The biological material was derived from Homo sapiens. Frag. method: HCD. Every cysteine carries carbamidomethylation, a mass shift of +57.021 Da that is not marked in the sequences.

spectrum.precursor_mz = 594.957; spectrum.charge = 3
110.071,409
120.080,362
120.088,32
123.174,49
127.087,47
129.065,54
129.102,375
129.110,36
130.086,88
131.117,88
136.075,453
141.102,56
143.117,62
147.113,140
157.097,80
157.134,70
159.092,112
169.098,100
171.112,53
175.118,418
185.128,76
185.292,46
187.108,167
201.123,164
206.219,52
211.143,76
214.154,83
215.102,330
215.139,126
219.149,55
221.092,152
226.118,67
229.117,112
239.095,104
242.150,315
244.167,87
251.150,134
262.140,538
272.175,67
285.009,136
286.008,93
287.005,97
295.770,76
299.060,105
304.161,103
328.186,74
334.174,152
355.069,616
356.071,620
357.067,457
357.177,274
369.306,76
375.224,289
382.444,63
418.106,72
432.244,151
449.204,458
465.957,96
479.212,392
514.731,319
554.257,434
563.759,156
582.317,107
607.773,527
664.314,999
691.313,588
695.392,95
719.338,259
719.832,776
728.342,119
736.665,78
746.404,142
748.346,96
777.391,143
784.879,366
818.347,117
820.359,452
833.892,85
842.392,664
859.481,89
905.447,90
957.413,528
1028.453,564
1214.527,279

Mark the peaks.
175.118 [y1]; 304.161 [y2]; 554.257 [y4]; 691.313 [y5]; 820.359 [y6]; 957.413 [y7]; 479.212 [y7²⁺]; 1028.453 [y8]; 514.731 [y8²⁺]; 1214.527 [y9]; 607.773 [y9²⁺]; 664.314 [y10²⁺]; 728.342 [y11²⁺]; 784.879 [y12²⁺]; 842.392 [y13²⁺]; 215.102 [b2]; 328.186 [b3]; 719.338 [y11-H2O²⁺]; 719.832 [y11-NH3²⁺]; 833.892 [y13-NH3²⁺]; 187.108 [a2]; 201.123 [internal DL-CO]; 214.154 [internal LQ-CO]; 229.117 [internal DL]; 242.150 [internal LQ]; 357.177 [internal DLQ]; 110.071 [Imm-H]; 136.075 [Imm-Y]; 159.092 [Imm-W]

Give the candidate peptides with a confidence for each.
{"VDLQLWAHEHSYER": "high"}